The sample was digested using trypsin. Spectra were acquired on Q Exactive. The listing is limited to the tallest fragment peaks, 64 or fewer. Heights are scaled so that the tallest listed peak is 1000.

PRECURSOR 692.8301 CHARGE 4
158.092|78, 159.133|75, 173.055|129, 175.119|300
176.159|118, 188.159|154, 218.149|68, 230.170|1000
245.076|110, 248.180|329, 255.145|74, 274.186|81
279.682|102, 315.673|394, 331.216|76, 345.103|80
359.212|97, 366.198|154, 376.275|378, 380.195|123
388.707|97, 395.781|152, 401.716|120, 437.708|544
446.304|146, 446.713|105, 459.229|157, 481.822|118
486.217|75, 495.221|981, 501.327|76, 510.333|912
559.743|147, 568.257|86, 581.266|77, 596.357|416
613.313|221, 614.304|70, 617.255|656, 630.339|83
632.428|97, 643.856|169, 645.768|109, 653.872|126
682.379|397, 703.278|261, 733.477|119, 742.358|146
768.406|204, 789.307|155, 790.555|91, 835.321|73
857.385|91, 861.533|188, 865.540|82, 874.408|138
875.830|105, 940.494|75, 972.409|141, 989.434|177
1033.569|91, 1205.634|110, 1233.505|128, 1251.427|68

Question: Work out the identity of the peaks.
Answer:
  376.28 y1
  790.56 y3
  395.78 y3(2+)
  446.30 y4(2+)
  481.82 y5(2+)
  510.33 y6(2+)
  596.36 y8(2+)
  653.87 y9(2+)
  682.38 y10(2+)
  768.41 y12(2+)
  359.21 b1
  630.34 b3
  315.67 b3(2+)
  380.20 b4(2+)
  874.41 b5
  437.71 b5(2+)
  989.43 b6
  495.22 b6(2+)
  559.74 b7(2+)
  1233.51 b8
  617.26 b8(2+)
  645.77 b9(2+)
  703.28 b10(2+)
  789.31 b12(2+)
  501.33 y6-H2O(2+)
  613.31 b3-NH3
  742.36 b4-NH3
  857.39 b5-NH3
  972.41 b6-NH3
  486.22 b6-H2O(2+)
  331.22 a1
  173.06 internal DG
  245.08 internal DE
  345.10 internal DGDG
  230.17 tag ion

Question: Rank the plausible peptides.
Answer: [TMT6plex]-ERDEDDEDGDGDGDGATGK[TMT6plex]K[TMT6plex]
Probability correct: 0.99

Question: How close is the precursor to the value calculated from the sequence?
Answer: Using the theoretical m/z of 692.8320, one obtains an error of -2.7 ppm.

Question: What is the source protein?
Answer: Methionine aminopeptidase 2 (METAP2, P50579), residues 80 to 99.

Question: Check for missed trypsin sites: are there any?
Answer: Yes, 2: after R2 and K19.